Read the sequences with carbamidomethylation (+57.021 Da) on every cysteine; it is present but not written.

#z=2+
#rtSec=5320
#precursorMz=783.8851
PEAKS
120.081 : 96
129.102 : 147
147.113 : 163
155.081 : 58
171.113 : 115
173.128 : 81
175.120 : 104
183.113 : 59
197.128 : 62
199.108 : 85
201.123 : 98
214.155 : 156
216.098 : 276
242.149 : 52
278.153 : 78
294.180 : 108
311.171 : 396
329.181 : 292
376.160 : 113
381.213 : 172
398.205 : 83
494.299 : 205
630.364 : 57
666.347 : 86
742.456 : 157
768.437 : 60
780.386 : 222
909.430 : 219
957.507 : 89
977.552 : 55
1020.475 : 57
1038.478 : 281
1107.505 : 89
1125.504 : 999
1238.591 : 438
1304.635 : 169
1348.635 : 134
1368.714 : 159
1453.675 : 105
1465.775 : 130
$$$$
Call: ISQLSEENGDLSFK
Confidence in the match: near certain, 99%
PTMs: none; Theoretical neutral mass: 1565.7573 Da; Intensity explained: 76%; Backbone bonds with an ion: 12 of 13; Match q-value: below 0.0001; Source protein: Nuclear mitotic apparatus protein 1 (Numa1, F1LW91); Order not fixed by the main ion series: G9-D10
Fragment matches: 120.081 (immonium F); 129.102 (y1-H2O); 147.113 (y1); 173.128 (a2); 183.113 (b2-H2O); 201.123 (b2); 214.155 (QL-CO internal); 216.098 (SQ internal); 242.149 (QL internal); 294.180 (y2); 311.171 (b3-H2O); 329.181 (b3); 381.213 (y3); 494.299 (y4); 666.347 (y6); 780.386 (y7); 909.430 (y8); 1020.475 (y9-H2O); 1038.478 (y9); 1107.505 (y10-H2O); 1125.504 (y10); 1238.591 (y11); 1348.635 (y12-H2O); 1453.675 (y13)

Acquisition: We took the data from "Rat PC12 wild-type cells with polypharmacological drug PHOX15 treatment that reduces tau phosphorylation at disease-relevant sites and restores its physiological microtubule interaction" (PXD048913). The sample comes from Rattus norvegicus. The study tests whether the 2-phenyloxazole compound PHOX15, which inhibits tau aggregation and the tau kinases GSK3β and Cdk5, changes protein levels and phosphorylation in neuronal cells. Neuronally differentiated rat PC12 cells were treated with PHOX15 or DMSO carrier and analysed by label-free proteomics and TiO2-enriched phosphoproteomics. The peptides result from digestion with trypsin. Measured on Q Exactive.